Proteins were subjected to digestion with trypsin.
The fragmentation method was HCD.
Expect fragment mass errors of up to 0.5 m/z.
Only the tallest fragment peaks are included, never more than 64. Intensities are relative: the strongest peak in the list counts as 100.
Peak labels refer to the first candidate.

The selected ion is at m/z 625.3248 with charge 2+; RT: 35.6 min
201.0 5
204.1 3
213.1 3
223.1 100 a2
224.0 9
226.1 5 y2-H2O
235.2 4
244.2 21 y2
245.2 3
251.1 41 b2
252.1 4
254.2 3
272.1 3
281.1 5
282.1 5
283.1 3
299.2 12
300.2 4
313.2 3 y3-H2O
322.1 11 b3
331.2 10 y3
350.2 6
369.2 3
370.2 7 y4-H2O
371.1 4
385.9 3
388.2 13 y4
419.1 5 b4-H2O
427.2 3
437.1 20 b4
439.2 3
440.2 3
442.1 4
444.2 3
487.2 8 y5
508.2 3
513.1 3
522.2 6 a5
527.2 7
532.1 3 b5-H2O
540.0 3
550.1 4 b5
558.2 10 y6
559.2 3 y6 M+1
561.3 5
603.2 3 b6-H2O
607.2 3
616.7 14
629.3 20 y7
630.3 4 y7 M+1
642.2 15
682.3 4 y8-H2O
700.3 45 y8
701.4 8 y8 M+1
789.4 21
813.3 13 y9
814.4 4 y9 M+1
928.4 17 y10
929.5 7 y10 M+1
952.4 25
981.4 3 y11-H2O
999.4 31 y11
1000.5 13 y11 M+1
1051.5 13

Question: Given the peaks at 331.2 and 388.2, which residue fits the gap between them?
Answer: The gap amounts to 57.0; the matching residue is glycine (G) at residue mass 57.0.

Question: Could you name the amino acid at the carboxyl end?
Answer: Lysine (K).

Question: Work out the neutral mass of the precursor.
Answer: 1248.635 Da. Working: subtract the proton mass 1.00728 from the m/z, then multiply by 2.

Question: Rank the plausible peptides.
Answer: SYADIAAAVGSPK
Match confidence: 99%

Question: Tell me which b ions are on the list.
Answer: b2, b3, b4 and b5.